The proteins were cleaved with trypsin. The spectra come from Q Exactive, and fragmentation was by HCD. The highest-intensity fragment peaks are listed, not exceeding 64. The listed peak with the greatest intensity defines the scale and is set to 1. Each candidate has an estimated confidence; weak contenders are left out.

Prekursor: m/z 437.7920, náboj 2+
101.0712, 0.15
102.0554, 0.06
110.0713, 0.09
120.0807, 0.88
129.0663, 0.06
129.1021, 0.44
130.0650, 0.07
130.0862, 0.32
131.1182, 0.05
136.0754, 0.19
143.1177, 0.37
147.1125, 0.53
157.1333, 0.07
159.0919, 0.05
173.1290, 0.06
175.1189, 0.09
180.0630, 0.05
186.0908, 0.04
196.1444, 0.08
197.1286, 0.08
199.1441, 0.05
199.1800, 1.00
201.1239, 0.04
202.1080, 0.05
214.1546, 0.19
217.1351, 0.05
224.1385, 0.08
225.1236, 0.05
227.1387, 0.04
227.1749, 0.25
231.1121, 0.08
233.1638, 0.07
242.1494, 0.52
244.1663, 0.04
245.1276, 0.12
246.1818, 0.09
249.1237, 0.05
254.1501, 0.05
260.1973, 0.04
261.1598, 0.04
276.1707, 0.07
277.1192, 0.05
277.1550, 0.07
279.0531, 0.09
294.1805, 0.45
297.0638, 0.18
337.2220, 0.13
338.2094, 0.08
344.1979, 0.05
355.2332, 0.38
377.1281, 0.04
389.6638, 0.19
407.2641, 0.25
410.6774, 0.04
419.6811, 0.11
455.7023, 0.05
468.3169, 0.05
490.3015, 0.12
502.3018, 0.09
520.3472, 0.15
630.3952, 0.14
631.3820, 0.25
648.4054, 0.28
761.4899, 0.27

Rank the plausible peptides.
IIQLFLK (99%)

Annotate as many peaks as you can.
199.1800 -> a2 | 120.0807 -> F immonium | 147.1125 -> y1 | 242.1494 -> int IQ | 129.1021 -> y1-H2O | 355.2332 -> b3 | 130.0862 -> y1-NH3 | 648.4054 -> y5 | 761.4899 -> y6 | 631.3820 -> y5-NH3 | 407.2641 -> y3 | 227.1749 -> b2 | 214.1546 -> int IQ-CO | 101.0712 -> Q immonium | 520.3472 -> y4 | 337.2220 -> b3-H2O | 502.3018 -> int IQLF | 338.2094 -> b3-NH3 | 233.1638 -> int LF-CO | 468.3169 -> b4 | 261.1598 -> int LF | 260.1973 -> y2

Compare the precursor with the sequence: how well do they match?
Since the calculated m/z is 437.7917, the error works out to +0.8 ppm.

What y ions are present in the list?
y1, y2, y3, y4, y5 and y6.

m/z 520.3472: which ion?
m/z 520.3472 is identified as y4, representing the last 4 residues (LFLK), charge 1+.

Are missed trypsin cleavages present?
None were missed.